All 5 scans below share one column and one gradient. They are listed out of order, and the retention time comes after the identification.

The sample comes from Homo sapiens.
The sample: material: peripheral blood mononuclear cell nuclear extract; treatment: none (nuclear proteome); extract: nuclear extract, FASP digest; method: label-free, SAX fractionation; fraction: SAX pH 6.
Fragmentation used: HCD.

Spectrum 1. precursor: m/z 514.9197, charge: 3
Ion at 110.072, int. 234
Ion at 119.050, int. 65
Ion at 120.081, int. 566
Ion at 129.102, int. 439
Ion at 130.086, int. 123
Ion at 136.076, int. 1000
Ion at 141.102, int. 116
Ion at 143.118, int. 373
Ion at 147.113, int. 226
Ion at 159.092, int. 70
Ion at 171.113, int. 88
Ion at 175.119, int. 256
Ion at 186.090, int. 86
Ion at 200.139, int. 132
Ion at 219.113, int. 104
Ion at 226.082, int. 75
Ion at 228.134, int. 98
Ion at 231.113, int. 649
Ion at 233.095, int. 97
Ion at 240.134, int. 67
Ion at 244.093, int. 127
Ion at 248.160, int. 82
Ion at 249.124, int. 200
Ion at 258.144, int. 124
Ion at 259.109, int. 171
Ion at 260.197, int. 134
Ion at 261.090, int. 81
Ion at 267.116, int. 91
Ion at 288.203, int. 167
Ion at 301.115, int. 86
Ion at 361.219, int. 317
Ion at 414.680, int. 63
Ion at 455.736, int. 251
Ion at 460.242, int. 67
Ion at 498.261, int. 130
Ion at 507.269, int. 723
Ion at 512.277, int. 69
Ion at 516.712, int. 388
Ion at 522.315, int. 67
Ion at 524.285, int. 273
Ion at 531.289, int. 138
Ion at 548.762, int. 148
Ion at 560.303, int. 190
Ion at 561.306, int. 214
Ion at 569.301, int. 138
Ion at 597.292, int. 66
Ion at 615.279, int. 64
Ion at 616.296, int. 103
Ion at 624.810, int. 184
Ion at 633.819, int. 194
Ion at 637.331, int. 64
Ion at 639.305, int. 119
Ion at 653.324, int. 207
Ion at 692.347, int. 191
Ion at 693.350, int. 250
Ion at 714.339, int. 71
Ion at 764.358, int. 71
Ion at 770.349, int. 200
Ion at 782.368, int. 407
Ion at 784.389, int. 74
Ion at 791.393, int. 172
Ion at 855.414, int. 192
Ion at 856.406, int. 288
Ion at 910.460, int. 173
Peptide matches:
  EFENIKEEYSVR, 99%
Fragment assignments:
Ion at 110.072, int. 234 (none)
Ion at 119.050, int. 65 (none)
Ion at 120.081, int. 566 (Imm-F)
Ion at 129.102, int. 439 (none)
Ion at 130.086, int. 123 (none)
Ion at 136.076, int. 1000 (Imm-Y)
Ion at 141.102, int. 116 (none)
Ion at 143.118, int. 373 (none)
Ion at 147.113, int. 226 (none)
Ion at 159.092, int. 70 (none)
Ion at 171.113, int. 88 (none)
Ion at 175.119, int. 256 (y(1))
Ion at 186.090, int. 86 (none)
Ion at 200.139, int. 132 (none)
Ion at 219.113, int. 104 (none)
Ion at 226.082, int. 75 (none)
Ion at 228.134, int. 98 (none)
Ion at 231.113, int. 649 (none)
Ion at 233.095, int. 97 (none)
Ion at 240.134, int. 67 (none)
Ion at 244.093, int. 127 (none)
Ion at 248.160, int. 82 (none)
Ion at 249.124, int. 200 (a(2))
Ion at 258.144, int. 124 (none)
Ion at 259.109, int. 171 (b(2)-H2O)
Ion at 260.197, int. 134 (none)
Ion at 261.090, int. 81 (none)
Ion at 267.116, int. 91 (none)
Ion at 288.203, int. 167 (none)
Ion at 301.115, int. 86 (none)
Ion at 361.219, int. 317 (y(3))
Ion at 414.680, int. 63 (none)
Ion at 455.736, int. 251 (y(7)++)
Ion at 460.242, int. 67 (none)
Ion at 498.261, int. 130 (none)
Ion at 507.269, int. 723 (none)
Ion at 512.277, int. 69 (y(8)++)
Ion at 516.712, int. 388 (none)
Ion at 522.315, int. 67 (none)
Ion at 524.285, int. 273 (y(4))
Ion at 531.289, int. 138 (none)
Ion at 548.762, int. 148 (none)
Ion at 560.303, int. 190 (y(9)-H2O++)
Ion at 561.306, int. 214 (none)
Ion at 569.301, int. 138 (y(9)++)
Ion at 597.292, int. 66 (none)
Ion at 615.279, int. 64 (b(5)-H2O)
Ion at 616.296, int. 103 (none)
Ion at 624.810, int. 184 (y(10)-H2O++)
Ion at 633.819, int. 194 (y(10)++)
Ion at 637.331, int. 64 (none)
Ion at 639.305, int. 119 (none)
Ion at 653.324, int. 207 (y(5))
Ion at 692.347, int. 191 (none)
Ion at 693.350, int. 250 (none)
Ion at 714.339, int. 71 (none)
Ion at 764.358, int. 71 (y(6)-H2O)
Ion at 770.349, int. 200 (none)
Ion at 782.368, int. 407 (y(6))
Ion at 784.389, int. 74 (none)
Ion at 791.393, int. 172 (none)
Ion at 855.414, int. 192 (none)
Ion at 856.406, int. 288 (none)
Ion at 910.460, int. 173 (y(7))
RT: 80.6 min

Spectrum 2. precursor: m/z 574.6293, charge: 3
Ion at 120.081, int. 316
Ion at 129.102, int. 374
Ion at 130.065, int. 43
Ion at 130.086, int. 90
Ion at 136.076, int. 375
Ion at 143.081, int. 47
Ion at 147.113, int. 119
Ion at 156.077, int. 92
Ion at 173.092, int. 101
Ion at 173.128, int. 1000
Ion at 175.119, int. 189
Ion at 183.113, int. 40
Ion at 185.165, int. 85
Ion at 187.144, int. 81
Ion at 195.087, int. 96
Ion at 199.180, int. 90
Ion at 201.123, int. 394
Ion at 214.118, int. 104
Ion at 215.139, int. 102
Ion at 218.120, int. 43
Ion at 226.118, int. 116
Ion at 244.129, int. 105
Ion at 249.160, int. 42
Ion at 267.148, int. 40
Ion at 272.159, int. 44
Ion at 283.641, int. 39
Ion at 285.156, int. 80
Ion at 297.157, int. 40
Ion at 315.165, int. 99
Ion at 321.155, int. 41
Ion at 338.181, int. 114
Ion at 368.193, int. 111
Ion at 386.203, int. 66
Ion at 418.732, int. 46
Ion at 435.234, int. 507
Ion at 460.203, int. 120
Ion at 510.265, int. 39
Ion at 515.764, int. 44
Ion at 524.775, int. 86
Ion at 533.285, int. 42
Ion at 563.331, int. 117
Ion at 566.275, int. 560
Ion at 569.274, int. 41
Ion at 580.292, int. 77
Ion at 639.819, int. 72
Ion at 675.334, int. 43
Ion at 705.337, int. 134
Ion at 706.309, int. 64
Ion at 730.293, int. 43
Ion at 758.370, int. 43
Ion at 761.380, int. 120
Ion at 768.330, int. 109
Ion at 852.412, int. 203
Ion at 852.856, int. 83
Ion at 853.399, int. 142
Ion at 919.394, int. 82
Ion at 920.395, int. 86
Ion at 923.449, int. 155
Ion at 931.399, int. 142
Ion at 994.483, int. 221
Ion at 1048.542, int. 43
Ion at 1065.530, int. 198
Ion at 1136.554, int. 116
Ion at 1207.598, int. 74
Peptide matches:
  SLATAAAAAAAFGDEEKK, 99%
Fragment assignments:
Ion at 120.081, int. 316 (Imm-F)
Ion at 129.102, int. 374 (y(1)-H2O)
Ion at 130.065, int. 43 (none)
Ion at 130.086, int. 90 (y(1)-NH3)
Ion at 136.076, int. 375 (none)
Ion at 143.081, int. 47 (none)
Ion at 147.113, int. 119 (y(1))
Ion at 156.077, int. 92 (none)
Ion at 173.092, int. 101 (none)
Ion at 173.128, int. 1000 (a(2))
Ion at 175.119, int. 189 (none)
Ion at 183.113, int. 40 (b(2)-H2O)
Ion at 185.165, int. 85 (none)
Ion at 187.144, int. 81 (none)
Ion at 195.087, int. 96 (none)
Ion at 199.180, int. 90 (none)
Ion at 201.123, int. 394 (b(2))
Ion at 214.118, int. 104 (internal-AAA)
Ion at 215.139, int. 102 (none)
Ion at 218.120, int. 43 (none)
Ion at 226.118, int. 116 (internal-ATA-H2O)
Ion at 244.129, int. 105 (internal-ATA)
Ion at 249.160, int. 42 (none)
Ion at 267.148, int. 40 (y(4)++)
Ion at 272.159, int. 44 (b(3))
Ion at 283.641, int. 39 (none)
Ion at 285.156, int. 80 (internal-AAAA)
Ion at 297.157, int. 40 (none)
Ion at 315.165, int. 99 (internal-ATAA)
Ion at 321.155, int. 41 (none)
Ion at 338.181, int. 114 (none)
Ion at 368.193, int. 111 (none)
Ion at 386.203, int. 66 (none)
Ion at 418.732, int. 46 (none)
Ion at 435.234, int. 507 (none)
Ion at 460.203, int. 120 (none)
Ion at 510.265, int. 39 (none)
Ion at 515.764, int. 44 (none)
Ion at 524.775, int. 86 (none)
Ion at 533.285, int. 42 (y(4))
Ion at 563.331, int. 117 (none)
Ion at 566.275, int. 560 (none)
Ion at 569.274, int. 41 (none)
Ion at 580.292, int. 77 (none)
Ion at 639.819, int. 72 (y(13)++)
Ion at 675.334, int. 43 (y(14)++)
Ion at 705.337, int. 134 (y(6))
Ion at 706.309, int. 64 (none)
Ion at 730.293, int. 43 (none)
Ion at 758.370, int. 43 (none)
Ion at 761.380, int. 120 (y(16)++)
Ion at 768.330, int. 109 (none)
Ion at 852.412, int. 203 (y(7))
Ion at 852.856, int. 83 (none)
Ion at 853.399, int. 142 (none)
Ion at 919.394, int. 82 (none)
Ion at 920.395, int. 86 (none)
Ion at 923.449, int. 155 (y(8))
Ion at 931.399, int. 142 (none)
Ion at 994.483, int. 221 (y(9))
Ion at 1048.542, int. 43 (none)
Ion at 1065.530, int. 198 (y(10))
Ion at 1136.554, int. 116 (y(11))
Ion at 1207.598, int. 74 (y(12))
RT: 134.4 min

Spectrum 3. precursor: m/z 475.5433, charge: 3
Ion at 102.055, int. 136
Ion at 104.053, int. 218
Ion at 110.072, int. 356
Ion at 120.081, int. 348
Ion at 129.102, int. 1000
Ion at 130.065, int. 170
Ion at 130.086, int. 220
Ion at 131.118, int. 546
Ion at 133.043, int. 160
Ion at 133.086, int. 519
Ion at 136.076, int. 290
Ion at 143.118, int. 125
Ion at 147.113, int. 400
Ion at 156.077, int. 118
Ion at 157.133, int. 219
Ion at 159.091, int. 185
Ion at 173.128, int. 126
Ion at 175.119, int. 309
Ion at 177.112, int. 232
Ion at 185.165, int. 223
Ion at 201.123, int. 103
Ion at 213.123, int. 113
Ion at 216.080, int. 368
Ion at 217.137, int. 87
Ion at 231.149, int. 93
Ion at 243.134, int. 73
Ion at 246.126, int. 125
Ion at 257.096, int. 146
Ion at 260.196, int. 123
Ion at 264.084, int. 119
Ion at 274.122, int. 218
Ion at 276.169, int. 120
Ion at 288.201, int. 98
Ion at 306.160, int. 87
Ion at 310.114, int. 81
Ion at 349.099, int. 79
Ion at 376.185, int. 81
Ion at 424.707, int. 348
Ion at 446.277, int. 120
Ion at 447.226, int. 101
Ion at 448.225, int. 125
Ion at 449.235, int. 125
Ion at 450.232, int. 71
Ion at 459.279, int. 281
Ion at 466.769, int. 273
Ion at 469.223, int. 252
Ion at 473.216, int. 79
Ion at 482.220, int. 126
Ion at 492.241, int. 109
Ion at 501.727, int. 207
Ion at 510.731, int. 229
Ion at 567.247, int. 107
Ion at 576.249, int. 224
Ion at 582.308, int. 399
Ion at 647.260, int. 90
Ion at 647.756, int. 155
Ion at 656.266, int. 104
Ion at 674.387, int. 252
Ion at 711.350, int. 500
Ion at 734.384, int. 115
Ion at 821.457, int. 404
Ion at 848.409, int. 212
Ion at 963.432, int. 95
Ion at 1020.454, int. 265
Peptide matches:
  LC[Carbamidomethyl]MGN[Deamidated]HELYMR, 99%
Fragment assignments:
Ion at 102.055, int. 136 (Imm-E)
Ion at 104.053, int. 218 (Imm-M)
Ion at 110.072, int. 356 (Imm-H)
Ion at 120.081, int. 348 (none)
Ion at 129.102, int. 1000 (none)
Ion at 130.065, int. 170 (none)
Ion at 130.086, int. 220 (none)
Ion at 131.118, int. 546 (none)
Ion at 133.043, int. 160 (Imm-C(cam))
Ion at 133.086, int. 519 (none)
Ion at 136.076, int. 290 (Imm-Y)
Ion at 143.118, int. 125 (none)
Ion at 147.113, int. 400 (none)
Ion at 156.077, int. 118 (none)
Ion at 157.133, int. 219 (none)
Ion at 159.091, int. 185 (none)
Ion at 173.128, int. 126 (none)
Ion at 175.119, int. 309 (y(1))
Ion at 177.112, int. 232 (none)
Ion at 185.165, int. 223 (none)
Ion at 201.123, int. 103 (none)
Ion at 213.123, int. 113 (none)
Ion at 216.080, int. 368 (none)
Ion at 217.137, int. 87 (none)
Ion at 231.149, int. 93 (none)
Ion at 243.134, int. 73 (none)
Ion at 246.126, int. 125 (a(2))
Ion at 257.096, int. 146 (none)
Ion at 260.196, int. 123 (none)
Ion at 264.084, int. 119 (none)
Ion at 274.122, int. 218 (b(2))
Ion at 276.169, int. 120 (none)
Ion at 288.201, int. 98 (none)
Ion at 306.160, int. 87 (y(2))
Ion at 310.114, int. 81 (internal-GN[Deamidated]H)
Ion at 349.099, int. 79 (internal-C[Carbamidomethyl]MG)
Ion at 376.185, int. 81 (none)
Ion at 424.707, int. 348 (y(6)++)
Ion at 446.277, int. 120 (none)
Ion at 447.226, int. 101 (none)
Ion at 448.225, int. 125 (none)
Ion at 449.235, int. 125 (none)
Ion at 450.232, int. 71 (none)
Ion at 459.279, int. 281 (none)
Ion at 466.769, int. 273 (none)
Ion at 469.223, int. 252 (y(3))
Ion at 473.216, int. 79 (y(7)-H2O++)
Ion at 482.220, int. 126 (y(7)++)
Ion at 492.241, int. 109 (none)
Ion at 501.727, int. 207 (y(8)-H2O++)
Ion at 510.731, int. 229 (y(8)++)
Ion at 567.247, int. 107 (y(9)-H2O++)
Ion at 576.249, int. 224 (y(9)++)
Ion at 582.308, int. 399 (y(4))
Ion at 647.260, int. 90 (y(10)-H2O++)
Ion at 647.756, int. 155 (y(10)-NH3++)
Ion at 656.266, int. 104 (y(10)++)
Ion at 674.387, int. 252 (none)
Ion at 711.350, int. 500 (y(5))
Ion at 734.384, int. 115 (none)
Ion at 821.457, int. 404 (none)
Ion at 848.409, int. 212 (y(6))
Ion at 963.432, int. 95 (y(7))
Ion at 1020.454, int. 265 (y(8))
RT: 90.4 min

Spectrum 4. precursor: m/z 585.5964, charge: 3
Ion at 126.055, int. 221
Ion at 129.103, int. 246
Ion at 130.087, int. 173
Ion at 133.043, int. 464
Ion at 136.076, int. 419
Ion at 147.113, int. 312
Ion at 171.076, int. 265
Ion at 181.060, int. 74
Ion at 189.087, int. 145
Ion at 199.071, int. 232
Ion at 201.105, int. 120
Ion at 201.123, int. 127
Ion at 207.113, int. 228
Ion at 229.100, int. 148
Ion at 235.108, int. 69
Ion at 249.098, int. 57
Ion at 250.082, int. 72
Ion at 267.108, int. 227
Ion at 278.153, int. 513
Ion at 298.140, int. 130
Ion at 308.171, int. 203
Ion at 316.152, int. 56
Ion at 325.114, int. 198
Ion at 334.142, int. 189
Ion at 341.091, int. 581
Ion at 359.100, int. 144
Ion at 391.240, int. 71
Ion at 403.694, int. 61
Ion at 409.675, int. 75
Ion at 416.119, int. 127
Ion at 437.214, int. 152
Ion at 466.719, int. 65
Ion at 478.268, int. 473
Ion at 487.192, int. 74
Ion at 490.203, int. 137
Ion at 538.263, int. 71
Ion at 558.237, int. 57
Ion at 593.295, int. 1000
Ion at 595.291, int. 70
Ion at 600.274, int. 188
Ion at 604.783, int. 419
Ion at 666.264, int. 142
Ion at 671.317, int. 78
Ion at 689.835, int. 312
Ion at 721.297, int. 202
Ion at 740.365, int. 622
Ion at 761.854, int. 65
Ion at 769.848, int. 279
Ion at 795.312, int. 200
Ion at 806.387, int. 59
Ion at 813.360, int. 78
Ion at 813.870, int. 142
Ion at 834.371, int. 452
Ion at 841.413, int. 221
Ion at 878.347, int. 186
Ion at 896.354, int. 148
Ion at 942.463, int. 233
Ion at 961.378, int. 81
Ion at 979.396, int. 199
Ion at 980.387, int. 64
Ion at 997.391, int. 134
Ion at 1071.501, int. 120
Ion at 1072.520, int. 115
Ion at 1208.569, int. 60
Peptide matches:
  ESC[Carbamidomethyl]GIHETTFN[Deamidated]SIMK, 99%
Fragment assignments:
Ion at 126.055, int. 221 (none)
Ion at 129.103, int. 246 (y(1)-H2O)
Ion at 130.087, int. 173 (y(1)-NH3)
Ion at 133.043, int. 464 (Imm-C(cam))
Ion at 136.076, int. 419 (none)
Ion at 147.113, int. 312 (y(1))
Ion at 171.076, int. 265 (none)
Ion at 181.060, int. 74 (none)
Ion at 189.087, int. 145 (a(2))
Ion at 199.071, int. 232 (b(2)-H2O)
Ion at 201.105, int. 120 (none)
Ion at 201.123, int. 127 (internal-SI)
Ion at 207.113, int. 228 (none)
Ion at 229.100, int. 148 (none)
Ion at 235.108, int. 69 (none)
Ion at 249.098, int. 57 (internal-HE-H2O)
Ion at 250.082, int. 72 (none)
Ion at 267.108, int. 227 (internal-HE)
Ion at 278.153, int. 513 (y(2))
Ion at 298.140, int. 130 (internal-N[Deamidated]SI-H2O)
Ion at 308.171, int. 203 (internal-GIH)
Ion at 316.152, int. 56 (internal-N[Deamidated]SI)
Ion at 325.114, int. 198 (none)
Ion at 334.142, int. 189 (none)
Ion at 341.091, int. 581 (none)
Ion at 359.100, int. 144 (b(3)-H2O)
Ion at 391.240, int. 71 (y(3))
Ion at 403.694, int. 61 (none)
Ion at 409.675, int. 75 (none)
Ion at 416.119, int. 127 (b(4)-H2O)
Ion at 437.214, int. 152 (internal-GIHE)
Ion at 466.719, int. 65 (none)
Ion at 478.268, int. 473 (y(4))
Ion at 487.192, int. 74 (none)
Ion at 490.203, int. 137 (none)
Ion at 538.263, int. 71 (none)
Ion at 558.237, int. 57 (none)
Ion at 593.295, int. 1000 (y(5))
Ion at 595.291, int. 70 (none)
Ion at 600.274, int. 188 (none)
Ion at 604.783, int. 419 (y(10)++)
Ion at 666.264, int. 142 (b(6)-H2O)
Ion at 671.317, int. 78 (none)
Ion at 689.835, int. 312 (y(12)++)
Ion at 721.297, int. 202 (none)
Ion at 740.365, int. 622 (y(6))
Ion at 761.854, int. 65 (none)
Ion at 769.848, int. 279 (y(13)++)
Ion at 795.312, int. 200 (b(7)-H2O)
Ion at 806.387, int. 59 (none)
Ion at 813.360, int. 78 (y(14)++)
Ion at 813.870, int. 142 (none)
Ion at 834.371, int. 452 (none)
Ion at 841.413, int. 221 (y(7))
Ion at 878.347, int. 186 (none)
Ion at 896.354, int. 148 (b(8)-H2O)
Ion at 942.463, int. 233 (y(8))
Ion at 961.378, int. 81 (none)
Ion at 979.396, int. 199 (none)
Ion at 980.387, int. 64 (none)
Ion at 997.391, int. 134 (none)
Ion at 1071.501, int. 120 (y(9))
Ion at 1072.520, int. 115 (none)
Ion at 1208.569, int. 60 (y(10))
RT: 89.3 min

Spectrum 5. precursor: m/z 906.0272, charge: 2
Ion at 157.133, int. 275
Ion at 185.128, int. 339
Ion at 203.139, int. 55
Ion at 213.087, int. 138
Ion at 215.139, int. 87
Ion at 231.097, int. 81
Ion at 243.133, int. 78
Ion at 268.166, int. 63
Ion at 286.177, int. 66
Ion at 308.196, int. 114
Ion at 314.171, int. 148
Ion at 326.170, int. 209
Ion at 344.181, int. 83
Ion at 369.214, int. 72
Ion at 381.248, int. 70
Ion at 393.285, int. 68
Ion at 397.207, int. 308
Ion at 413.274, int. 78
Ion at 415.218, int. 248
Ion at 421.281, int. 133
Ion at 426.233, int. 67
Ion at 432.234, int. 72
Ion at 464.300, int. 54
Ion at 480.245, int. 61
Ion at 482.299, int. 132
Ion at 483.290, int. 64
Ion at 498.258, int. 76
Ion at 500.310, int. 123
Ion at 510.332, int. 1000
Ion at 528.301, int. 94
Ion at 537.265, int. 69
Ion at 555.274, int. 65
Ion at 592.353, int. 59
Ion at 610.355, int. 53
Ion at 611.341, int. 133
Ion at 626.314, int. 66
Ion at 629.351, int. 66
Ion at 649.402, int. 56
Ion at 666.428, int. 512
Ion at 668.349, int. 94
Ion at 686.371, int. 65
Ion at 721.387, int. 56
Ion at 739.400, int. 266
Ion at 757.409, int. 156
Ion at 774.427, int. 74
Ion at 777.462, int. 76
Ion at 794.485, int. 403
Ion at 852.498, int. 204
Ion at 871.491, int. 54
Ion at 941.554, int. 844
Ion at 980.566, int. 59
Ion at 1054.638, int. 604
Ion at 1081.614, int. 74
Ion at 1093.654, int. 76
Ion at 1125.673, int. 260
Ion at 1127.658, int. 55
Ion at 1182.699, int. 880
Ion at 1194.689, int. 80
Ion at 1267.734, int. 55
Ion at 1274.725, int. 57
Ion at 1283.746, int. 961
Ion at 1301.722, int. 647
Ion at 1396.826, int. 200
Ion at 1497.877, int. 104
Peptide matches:
  ALETLTGALFQRPPLIA, 99%
Fragment assignments:
Ion at 157.133, int. 275 (a(2))
Ion at 185.128, int. 339 (b(2))
Ion at 203.139, int. 55 (y(2))
Ion at 213.087, int. 138 (internal-ET-H2O)
Ion at 215.139, int. 87 (internal-TL)
Ion at 231.097, int. 81 (internal-ET)
Ion at 243.133, int. 78 (internal-LE)
Ion at 268.166, int. 63 (none)
Ion at 286.177, int. 66 (a(3))
Ion at 308.196, int. 114 (internal-PPL)
Ion at 314.171, int. 148 (b(3))
Ion at 326.170, int. 209 (internal-LET-H2O)
Ion at 344.181, int. 83 (internal-LET)
Ion at 369.214, int. 72 (none)
Ion at 381.248, int. 70 (none)
Ion at 393.285, int. 68 (none)
Ion at 397.207, int. 308 (b(4)-H2O)
Ion at 413.274, int. 78 (y(4))
Ion at 415.218, int. 248 (b(4))
Ion at 421.281, int. 133 (internal-PPLI)
Ion at 426.233, int. 67 (none)
Ion at 432.234, int. 72 (internal-FQR)
Ion at 464.300, int. 54 (internal-RPPL)
Ion at 480.245, int. 61 (none)
Ion at 482.299, int. 132 (none)
Ion at 483.290, int. 64 (none)
Ion at 498.258, int. 76 (none)
Ion at 500.310, int. 123 (a(5))
Ion at 510.332, int. 1000 (y(5))
Ion at 528.301, int. 94 (b(5))
Ion at 537.265, int. 69 (none)
Ion at 555.274, int. 65 (none)
Ion at 592.353, int. 59 (none)
Ion at 610.355, int. 53 (none)
Ion at 611.341, int. 133 (b(6)-H2O)
Ion at 626.314, int. 66 (none)
Ion at 629.351, int. 66 (b(6))
Ion at 649.402, int. 56 (y(6)-NH3)
Ion at 666.428, int. 512 (y(6))
Ion at 668.349, int. 94 (none)
Ion at 686.371, int. 65 (b(7))
Ion at 721.387, int. 56 (none)
Ion at 739.400, int. 266 (b(8)-H2O)
Ion at 757.409, int. 156 (b(8))
Ion at 774.427, int. 74 (none)
Ion at 777.462, int. 76 (y(7)-NH3)
Ion at 794.485, int. 403 (y(7))
Ion at 852.498, int. 204 (none)
Ion at 871.491, int. 54 (none)
Ion at 941.554, int. 844 (y(8))
Ion at 980.566, int. 59 (none)
Ion at 1054.638, int. 604 (y(9))
Ion at 1081.614, int. 74 (none)
Ion at 1093.654, int. 76 (none)
Ion at 1125.673, int. 260 (y(10))
Ion at 1127.658, int. 55 (none)
Ion at 1182.699, int. 880 (y(11))
Ion at 1194.689, int. 80 (none)
Ion at 1267.734, int. 55 (none)
Ion at 1274.725, int. 57 (none)
Ion at 1283.746, int. 961 (y(12))
Ion at 1301.722, int. 647 (b(12))
Ion at 1396.826, int. 200 (y(13))
Ion at 1497.877, int. 104 (y(14))
RT: 230.7 min